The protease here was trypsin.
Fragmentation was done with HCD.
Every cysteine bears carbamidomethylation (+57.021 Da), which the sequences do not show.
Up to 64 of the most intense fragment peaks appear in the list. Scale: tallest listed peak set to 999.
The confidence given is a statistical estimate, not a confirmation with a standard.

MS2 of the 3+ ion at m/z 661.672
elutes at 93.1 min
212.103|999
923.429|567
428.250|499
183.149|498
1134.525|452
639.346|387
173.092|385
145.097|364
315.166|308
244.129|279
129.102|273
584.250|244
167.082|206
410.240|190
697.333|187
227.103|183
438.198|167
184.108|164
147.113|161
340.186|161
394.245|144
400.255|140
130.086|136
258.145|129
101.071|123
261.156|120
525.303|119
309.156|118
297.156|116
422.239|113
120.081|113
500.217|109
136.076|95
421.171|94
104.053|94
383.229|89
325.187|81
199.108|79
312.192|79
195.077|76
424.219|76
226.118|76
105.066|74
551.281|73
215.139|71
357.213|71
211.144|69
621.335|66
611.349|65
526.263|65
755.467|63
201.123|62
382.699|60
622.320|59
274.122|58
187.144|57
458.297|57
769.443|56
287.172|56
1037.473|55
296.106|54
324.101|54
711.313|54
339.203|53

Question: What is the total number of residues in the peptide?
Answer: Residue count: 18.

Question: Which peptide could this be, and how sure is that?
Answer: TAAALPNPIPNPEICYNK, probability 99%

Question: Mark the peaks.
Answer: 129.10 -> y1-H2O, 130.09 -> y1-NH3, 136.08 -> imm(Y), 145.10 -> a2, 147.11 -> y1, 173.09 -> b2, 183.15 -> internal LP-CO, 184.11 -> internal PN-CO, 199.11 -> internal PE-CO, 211.14 -> internal LP, 212.10 -> internal PN, 226.12 -> b3-H2O, 227.10 -> internal PE, 244.13 -> b3, 261.16 -> y2, 274.12 -> internal IC, 287.17 -> a4, 296.11 -> internal CY-CO, 297.16 -> b4-H2O, 309.16 -> internal PNP, 315.17 -> b4, 324.10 -> internal CY, 325.19 -> internal LPN, 340.19 -> internal PEI, 400.26 -> a5, 410.24 -> b5-H2O, 422.24 -> internal LPNP, 424.22 -> y3, 428.25 -> b5, 438.20 -> internal PNPE, 500.22 -> internal PEIC, 525.30 -> b6, 551.28 -> internal PNPEI, 584.25 -> y4, 611.35 -> a7, 621.34 -> b7-H2O, 622.32 -> b7-NH3, 639.35 -> b7, 697.33 -> y5, 711.31 -> internal PNPEIC, 923.43 -> y7, 1037.47 -> y8, 1134.53 -> y9

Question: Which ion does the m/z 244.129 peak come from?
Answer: Identity of m/z 244.129: b3 - the first 3 residues (TAA), charge 1+.

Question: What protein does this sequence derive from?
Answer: Aldehyde dehydrogenase X, mitochondrial (Aldh1b1, Q9CZS1), residues 23 to 40.